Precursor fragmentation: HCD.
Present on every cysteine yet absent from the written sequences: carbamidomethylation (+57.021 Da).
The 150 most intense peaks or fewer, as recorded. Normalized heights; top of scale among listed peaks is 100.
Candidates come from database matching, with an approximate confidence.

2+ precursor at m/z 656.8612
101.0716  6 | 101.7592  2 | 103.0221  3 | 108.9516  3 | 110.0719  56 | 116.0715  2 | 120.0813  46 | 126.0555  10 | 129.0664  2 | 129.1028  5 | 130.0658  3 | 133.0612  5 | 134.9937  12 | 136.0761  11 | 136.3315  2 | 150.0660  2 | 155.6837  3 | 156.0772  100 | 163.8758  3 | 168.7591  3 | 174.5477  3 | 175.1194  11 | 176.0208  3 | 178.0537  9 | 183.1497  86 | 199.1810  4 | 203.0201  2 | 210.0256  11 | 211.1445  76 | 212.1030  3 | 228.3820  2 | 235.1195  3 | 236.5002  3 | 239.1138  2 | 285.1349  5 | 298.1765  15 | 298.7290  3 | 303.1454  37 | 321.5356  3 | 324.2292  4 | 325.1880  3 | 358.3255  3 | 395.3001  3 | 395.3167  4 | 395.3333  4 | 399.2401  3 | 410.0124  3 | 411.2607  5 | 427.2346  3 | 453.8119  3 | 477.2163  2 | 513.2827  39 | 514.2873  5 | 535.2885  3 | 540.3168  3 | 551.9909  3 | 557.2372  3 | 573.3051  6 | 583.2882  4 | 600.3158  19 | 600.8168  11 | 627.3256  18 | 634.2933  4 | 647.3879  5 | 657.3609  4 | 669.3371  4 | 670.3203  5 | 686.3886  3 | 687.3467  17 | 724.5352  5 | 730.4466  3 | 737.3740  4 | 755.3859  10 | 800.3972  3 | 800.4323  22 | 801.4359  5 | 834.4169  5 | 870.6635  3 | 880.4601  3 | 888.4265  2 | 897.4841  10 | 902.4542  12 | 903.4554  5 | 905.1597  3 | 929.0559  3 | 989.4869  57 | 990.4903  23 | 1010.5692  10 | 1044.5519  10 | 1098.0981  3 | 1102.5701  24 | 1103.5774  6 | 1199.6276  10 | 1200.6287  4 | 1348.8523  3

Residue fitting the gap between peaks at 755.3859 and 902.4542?
Taking the difference yields 147.0683, in agreement with phenylalanine (F), residue mass 147.0684.

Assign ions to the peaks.
y1 +H = 156.0772, y2 +F = 303.1454, y4 +PL = 513.2827, y5 +N = 627.3256, y6 +Q = 755.3859, y7 +F = 902.4542, y8 +S = 989.4869, y9 +L = 1102.5701, y10 +P = 1199.6276, y10^2 = 600.3158, b2 +IP = 211.1445, b3 +L = 324.2292, b4 +S = 411.2607, b6 +FQ = 686.3886, b7 +N = 800.4323, b8 +P = 897.4841, b9 +L = 1010.5692, y2-H2O = 285.1349, b5-H2O = 540.3168, b8-NH3 = 880.4601, a2 = 183.1497, NP internal = 212.1030, PLS internal = 298.1765, NPL internal = 325.1880, PLSFQ internal = 573.3051, PLSFQN internal = 687.3467, Imm-Q = 101.0716, Imm-H = 110.0719, Imm-F = 120.0813, y4+i = 514.2873, y10^2+i = 600.8168, b7+i = 801.4359, y7+i = 903.4554, y8+i = 990.4903, y9+i = 1103.5774, y10+i = 1200.6287

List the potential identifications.
1. IPLSFQNPLFH [0.99]

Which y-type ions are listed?
y1, y2, y4, y5, y6, y7, y8, y9 and y10.